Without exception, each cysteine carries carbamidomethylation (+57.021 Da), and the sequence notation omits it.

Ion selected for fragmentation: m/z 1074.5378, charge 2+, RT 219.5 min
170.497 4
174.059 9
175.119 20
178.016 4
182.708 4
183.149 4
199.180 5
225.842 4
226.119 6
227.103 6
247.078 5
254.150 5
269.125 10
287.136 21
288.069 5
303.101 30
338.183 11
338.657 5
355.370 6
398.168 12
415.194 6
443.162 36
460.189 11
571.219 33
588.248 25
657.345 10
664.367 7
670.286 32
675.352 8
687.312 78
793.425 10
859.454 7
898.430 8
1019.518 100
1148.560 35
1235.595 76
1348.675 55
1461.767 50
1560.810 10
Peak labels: 175.119: y1, 338.183: y2, 664.367: y6, 793.425: y7, 1019.518: y9, 1148.560: y10, 1235.595: y11, 1348.675: y12, 1461.767: y13, 1560.810: y14, 460.189: b3, 588.248: b4, 687.312: b5, 571.219: b4-NH3, 670.286: b5-NH3, 227.103: int. EP
Potential peptides:
1. [Carbamyl]-MERQVLLSEPEEAAALYR: 0.90
Mods: carbamylation on the N-terminus; Explained intensity: 72%; Bond coverage: 11 of 17; Species: Homo sapiens; Order not shown by the fragments: M1-R3, P10-E11, A13-L16

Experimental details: Sample organism: Homo sapiens. Conditions of this sample: material: colon mucosa biopsy; clinical group: rheumatoid arthritis, gastrointestinal healthy; method: label-free LC-MS/MS, Q Exactive Plus, positive DDA. Protease for the digest: trypsin. Precursors were fragmented using HCD.